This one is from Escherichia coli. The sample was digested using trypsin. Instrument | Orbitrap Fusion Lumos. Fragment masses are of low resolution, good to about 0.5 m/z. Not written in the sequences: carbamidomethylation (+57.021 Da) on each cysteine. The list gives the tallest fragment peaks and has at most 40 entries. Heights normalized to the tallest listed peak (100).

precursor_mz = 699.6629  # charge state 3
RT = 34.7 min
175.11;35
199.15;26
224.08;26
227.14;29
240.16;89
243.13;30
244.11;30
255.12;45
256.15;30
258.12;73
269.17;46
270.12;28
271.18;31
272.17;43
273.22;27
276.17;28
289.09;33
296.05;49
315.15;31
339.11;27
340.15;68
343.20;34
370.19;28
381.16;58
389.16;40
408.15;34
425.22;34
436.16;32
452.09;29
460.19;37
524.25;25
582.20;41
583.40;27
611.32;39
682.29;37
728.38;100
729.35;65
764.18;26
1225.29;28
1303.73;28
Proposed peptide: KCYGPSATSEKCPGNALEK (0.90)
Mods: only the fixed ones; Formula: C87H141N25O31S2; Monoisotopic mass: 2095.9667 Da; Error: +0.1 ppm; Residues the ladder does not order: K1-C2, P5-A7, T8-C12, P13-N15, E18-K19
Fragment assignments: y7 at 728.38 | b4++ at 255.12 | y3 at 389.16 | y4 at 460.19 | b2 at 289.09 | b3 at 452.09 | y2 at 276.17 | b7 at 764.18